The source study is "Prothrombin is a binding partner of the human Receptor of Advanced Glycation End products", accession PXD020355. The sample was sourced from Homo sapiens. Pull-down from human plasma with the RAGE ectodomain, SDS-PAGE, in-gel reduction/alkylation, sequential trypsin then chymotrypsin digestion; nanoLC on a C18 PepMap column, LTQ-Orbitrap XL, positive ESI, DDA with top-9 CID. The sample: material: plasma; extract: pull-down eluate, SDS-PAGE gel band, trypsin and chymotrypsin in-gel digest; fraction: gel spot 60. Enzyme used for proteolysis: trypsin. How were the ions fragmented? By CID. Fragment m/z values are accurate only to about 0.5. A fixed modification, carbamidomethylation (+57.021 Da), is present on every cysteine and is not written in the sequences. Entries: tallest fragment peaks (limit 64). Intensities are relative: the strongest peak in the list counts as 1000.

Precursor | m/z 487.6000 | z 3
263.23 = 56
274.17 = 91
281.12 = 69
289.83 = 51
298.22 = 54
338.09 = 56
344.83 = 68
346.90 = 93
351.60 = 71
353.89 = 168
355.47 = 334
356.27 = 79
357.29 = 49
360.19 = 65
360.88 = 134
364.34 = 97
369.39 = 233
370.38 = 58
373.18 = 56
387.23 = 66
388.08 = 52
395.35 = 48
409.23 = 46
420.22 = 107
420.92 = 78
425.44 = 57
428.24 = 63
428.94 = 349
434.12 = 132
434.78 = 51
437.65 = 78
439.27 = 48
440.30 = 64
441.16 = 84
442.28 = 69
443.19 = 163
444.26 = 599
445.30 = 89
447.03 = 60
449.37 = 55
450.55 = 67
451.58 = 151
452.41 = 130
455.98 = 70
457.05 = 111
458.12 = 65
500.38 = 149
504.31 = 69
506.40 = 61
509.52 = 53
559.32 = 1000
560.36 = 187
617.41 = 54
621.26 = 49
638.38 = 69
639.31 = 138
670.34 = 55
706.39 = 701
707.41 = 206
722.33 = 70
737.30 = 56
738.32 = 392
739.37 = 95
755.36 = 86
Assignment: QGLKDNVFDGLVR [99%]
Modifications: none; Elemental formula: C64H105N19O20; Monoisotopic mass: 1459.7783 Da; Cleavages seen: 5 of 12; Source protein: Apolipoprotein B-100 (APOB, P04114); Species: Homo sapiens; Measured neutral mass: 1459.778 Da; Peptide ends: one end was not made by the enzyme; Stretches of unproven order: Q1-V7, V12-R13
Peak assignments:
- y2, 274.17
- b3-H2O, 281.12
- y6++, 353.89
- y3, 387.23
- b4-H2O, 409.23
- b8-NH3++ or b8-H2O++, 443.19
- y4, 444.26
- y4 iso1, 445.30
- b9-H2O++, 500.38
- y5, 559.32
- y5 iso1, 560.36
- b6-NH3, 639.31
- y6, 706.39
- y6 iso1, 707.41
- b7, 755.36